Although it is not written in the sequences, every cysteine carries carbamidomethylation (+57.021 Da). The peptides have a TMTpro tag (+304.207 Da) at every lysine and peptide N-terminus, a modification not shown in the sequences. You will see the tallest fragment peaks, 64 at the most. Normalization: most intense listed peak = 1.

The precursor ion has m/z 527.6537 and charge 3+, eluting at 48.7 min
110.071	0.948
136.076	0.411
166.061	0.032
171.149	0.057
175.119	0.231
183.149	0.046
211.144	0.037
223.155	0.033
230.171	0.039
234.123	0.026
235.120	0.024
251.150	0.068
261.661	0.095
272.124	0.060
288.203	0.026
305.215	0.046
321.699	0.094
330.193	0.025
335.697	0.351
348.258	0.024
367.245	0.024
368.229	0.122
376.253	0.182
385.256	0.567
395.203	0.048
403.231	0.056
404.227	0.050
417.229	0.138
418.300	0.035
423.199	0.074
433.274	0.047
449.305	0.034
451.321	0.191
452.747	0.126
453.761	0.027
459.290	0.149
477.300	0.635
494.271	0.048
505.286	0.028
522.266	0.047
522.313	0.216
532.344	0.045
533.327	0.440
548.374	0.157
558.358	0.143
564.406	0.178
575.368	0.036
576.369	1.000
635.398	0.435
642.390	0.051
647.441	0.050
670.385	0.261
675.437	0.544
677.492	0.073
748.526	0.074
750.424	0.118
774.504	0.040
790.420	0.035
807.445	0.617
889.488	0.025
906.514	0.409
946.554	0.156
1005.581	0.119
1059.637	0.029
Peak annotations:
y1	175.119
y2	288.203
y3	385.256
y4	522.313
y4++	261.661
y5	635.398
y6	750.424
y7	807.445
y7++	404.227
y8	906.514
y8++	453.761
y9	1005.581
b1	376.253
b2	477.300
b3	576.369
b4	675.437
b5	774.504
b7	946.554
b8	1059.637
y3-H2O	367.245
y3-NH3	368.229
y4-NH3	505.286
y7-NH3	790.420
y8-NH3	889.488
b2-H2O	459.290
b3-H2O	558.358
a1	348.258
a2	449.305
a3	548.374
a4	647.441
int. PL-CO	183.149
int. PL	211.144
int. LH-CO	223.155
int. HP	235.120
int. LH	251.150
int. VGD	272.124
int. GDLH	423.199
Imm-H	110.071
tag ion	305.215
Interpretation: ATVVVGDLHPLR
Estimated probability: 0.99
Theoretical neutral mass: 1579.9371 Da | Precursor error: +1.4 ppm | Cleavages seen: 11 of 11 | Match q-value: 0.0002 | Protein match: Ribosome biogenesis protein SLX9 homolog (SLX9, Q9NSI2) | Location: 137-148 | Species: Homo sapiens | Neutral mass: 1579.939 Da | Residues the ladder does not order: none

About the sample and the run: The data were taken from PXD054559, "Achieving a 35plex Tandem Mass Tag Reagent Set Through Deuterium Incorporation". The sample is from Homo sapiens. Sample details: material: cells. The proteins had been digested by trypsin. The data were collected using HCD fragmentation.